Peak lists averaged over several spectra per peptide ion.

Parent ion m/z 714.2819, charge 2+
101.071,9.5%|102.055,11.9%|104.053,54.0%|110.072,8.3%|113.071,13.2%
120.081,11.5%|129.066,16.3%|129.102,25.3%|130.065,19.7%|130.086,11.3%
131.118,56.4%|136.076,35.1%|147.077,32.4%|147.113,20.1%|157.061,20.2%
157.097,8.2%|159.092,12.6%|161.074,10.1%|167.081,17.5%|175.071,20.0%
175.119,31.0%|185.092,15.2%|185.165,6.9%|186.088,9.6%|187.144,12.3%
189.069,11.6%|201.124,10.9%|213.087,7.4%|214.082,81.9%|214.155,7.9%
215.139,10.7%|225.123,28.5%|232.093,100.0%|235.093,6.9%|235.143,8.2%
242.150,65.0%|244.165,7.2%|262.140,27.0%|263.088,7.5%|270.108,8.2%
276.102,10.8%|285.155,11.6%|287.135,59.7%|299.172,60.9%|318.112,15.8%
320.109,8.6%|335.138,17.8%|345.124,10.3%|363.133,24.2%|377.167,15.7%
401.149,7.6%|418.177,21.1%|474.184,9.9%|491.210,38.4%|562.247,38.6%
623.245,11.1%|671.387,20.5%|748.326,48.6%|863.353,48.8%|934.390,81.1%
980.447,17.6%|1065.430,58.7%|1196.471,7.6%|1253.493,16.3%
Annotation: 147.113 [y1 +K], 262.140 [y2 +D], 377.167 [y3 +D], 491.210 [y4 +N], 562.247 [y5 +A], 748.326 [y6 +W], 863.353 [y7 +D], 934.390 [y8 +A], 1065.430 [y9 +M], 1196.471 [y10 +M], 1253.493 [y11 +G], 175.071 [b2 +SS], 232.093 [b3 +G], 363.133 [b4 +M], 129.102 [y1-18], 130.086 [y1-17], 474.184 [y4-17], 157.061 [b2-18], 214.082 [b3-18], 345.124 [b4-18], 147.077 [a2], 335.138 [a4], 161.074 [internal GM-28], 186.088 [internal AN], 189.069 [internal GM], 235.093 [internal MM-28], 263.088 [internal MM], 276.102 [internal SGM], 318.112 [internal MAD], 320.109 [internal GMM], 104.053 [immonium M], 159.092 [immonium W]
Best match: SSGMMADWANDDK
Match confidence: 0.99
Modifications: none | Calculated monoisotopic mass: 1426.5493 Da | Intensity explained: 59% | Bonds covered: 11 of 12 | From protein: Ketol-acid reductoisomerase (NADP(+)) (ilvC, P05793) | Location: 313-325

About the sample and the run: The sample was prepared from Escherichia coli. Fragmentation mode: HCD.